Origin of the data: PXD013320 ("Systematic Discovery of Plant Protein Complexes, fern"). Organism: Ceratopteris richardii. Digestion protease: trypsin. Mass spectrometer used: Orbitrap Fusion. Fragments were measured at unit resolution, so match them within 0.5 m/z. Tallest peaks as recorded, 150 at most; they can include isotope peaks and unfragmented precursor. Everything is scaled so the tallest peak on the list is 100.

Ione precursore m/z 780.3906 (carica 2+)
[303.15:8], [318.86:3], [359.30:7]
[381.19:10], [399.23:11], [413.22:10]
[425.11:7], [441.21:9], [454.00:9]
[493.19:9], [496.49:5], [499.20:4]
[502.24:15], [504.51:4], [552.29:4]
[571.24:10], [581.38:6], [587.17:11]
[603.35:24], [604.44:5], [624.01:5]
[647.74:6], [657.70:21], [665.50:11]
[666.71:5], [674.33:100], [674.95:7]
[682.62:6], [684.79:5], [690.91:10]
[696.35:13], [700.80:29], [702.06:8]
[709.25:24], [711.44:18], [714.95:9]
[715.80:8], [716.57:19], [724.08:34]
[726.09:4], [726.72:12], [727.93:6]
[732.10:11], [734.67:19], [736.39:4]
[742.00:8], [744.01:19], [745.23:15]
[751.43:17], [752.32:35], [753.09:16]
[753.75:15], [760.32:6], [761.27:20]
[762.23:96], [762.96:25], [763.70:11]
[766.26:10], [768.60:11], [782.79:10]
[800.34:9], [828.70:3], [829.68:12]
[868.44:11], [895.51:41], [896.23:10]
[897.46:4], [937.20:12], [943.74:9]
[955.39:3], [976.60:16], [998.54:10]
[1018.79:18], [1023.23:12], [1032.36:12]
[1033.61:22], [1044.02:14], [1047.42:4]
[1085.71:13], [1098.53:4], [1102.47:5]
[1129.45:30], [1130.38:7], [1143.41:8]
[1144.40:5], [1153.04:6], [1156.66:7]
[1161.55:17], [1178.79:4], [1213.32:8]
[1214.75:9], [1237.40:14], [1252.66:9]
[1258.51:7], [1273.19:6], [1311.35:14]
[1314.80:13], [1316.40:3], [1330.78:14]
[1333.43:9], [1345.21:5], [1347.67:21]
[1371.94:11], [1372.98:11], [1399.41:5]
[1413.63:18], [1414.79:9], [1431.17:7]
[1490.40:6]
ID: IVGEEHYETAQGVK - 99%
Calculated mass: 1558.7627 Da
Precursor mass error: +2.5 ppm
Share of listed intensity explained: 28%
Backbone bonds with an ion: 10 of 13
Neutral mass: 1558.767 Da
Ions assigned: y12^2 at 674.33, y8 at 895.51, y13^2 at 724.08, b10 at 1129.45, y6 at 603.35, y12 at 1347.67, b13 at 1413.63, y10 at 1161.55, y5 at 502.24, y9 at 1032.36, b4 at 399.23, y4-18 at 413.22, b4-18 at 381.19, b13 iso1 at 1414.79, a7 at 800.34, y3 at 303.15, b10 iso1 at 1130.38, y10^2 at 581.38, y6 iso1 at 604.44